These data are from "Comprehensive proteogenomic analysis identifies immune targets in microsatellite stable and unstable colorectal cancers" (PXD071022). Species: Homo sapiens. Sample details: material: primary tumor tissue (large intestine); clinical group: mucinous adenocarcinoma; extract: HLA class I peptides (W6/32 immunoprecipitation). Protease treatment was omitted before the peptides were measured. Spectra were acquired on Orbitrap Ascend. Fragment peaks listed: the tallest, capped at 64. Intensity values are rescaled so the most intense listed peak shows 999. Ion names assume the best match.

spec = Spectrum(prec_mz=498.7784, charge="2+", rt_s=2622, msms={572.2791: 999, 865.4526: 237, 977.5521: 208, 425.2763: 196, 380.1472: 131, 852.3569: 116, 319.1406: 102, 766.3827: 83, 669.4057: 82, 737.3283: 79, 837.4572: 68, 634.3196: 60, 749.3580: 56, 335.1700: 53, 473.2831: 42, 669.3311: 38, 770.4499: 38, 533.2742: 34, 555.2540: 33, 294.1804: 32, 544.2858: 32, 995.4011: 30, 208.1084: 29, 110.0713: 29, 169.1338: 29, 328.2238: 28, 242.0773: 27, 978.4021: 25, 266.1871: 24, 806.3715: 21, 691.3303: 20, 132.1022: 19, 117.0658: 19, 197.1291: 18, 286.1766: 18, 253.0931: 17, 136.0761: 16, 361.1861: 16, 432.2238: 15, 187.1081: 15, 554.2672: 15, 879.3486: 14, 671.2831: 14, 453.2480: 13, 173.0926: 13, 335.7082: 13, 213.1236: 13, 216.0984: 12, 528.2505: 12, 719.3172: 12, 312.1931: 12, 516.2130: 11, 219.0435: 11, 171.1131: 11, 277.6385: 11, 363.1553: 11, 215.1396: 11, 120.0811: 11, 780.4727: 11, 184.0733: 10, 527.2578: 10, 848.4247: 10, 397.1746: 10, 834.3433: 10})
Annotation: {"132.10": "y(1)", "328.22": "y(3)", "425.28": "y(4)", "572.28": "b(5)", "669.33": "b(6)", "335.17": "b(6)^2", "766.38": "b(7)", "865.45": "b(8)", "554.27": "b(5)-18", "555.25": "b(5)-17", "277.64": "b(5)-18^2", "749.36": "b(7)-17", "848.42": "b(8)-17", "544.29": "a(5)", "837.46": "a(8)", "169.13": "internal-PV-28", "173.09": "internal-AT", "197.13": "internal-PV", "216.10": "internal-TN", "294.18": "internal-PPV"}
Assignment: REATNPPVI
Chance of being right: 0.99
Also possible: n/a
Modified residues: none
Molecular formula: C43H73N13O14
Monoisotopic mass: 995.5400 Da
Explained intensity: 58%
From protein: Protein disulfide-isomerase A3 (PDIA3, P30101)
Protein positions: 482-490
Species: Homo sapiens
Neutral mass: 995.542 Da
Residues the ladder does not order: R1-N5
Likely interfering peptide: GSDCTTIHY (2+), giving y(2) 319.14, y(3) 432.22, y(4) 533.27, y(5) 634.32, y(6) 737.33, y(7) 852.36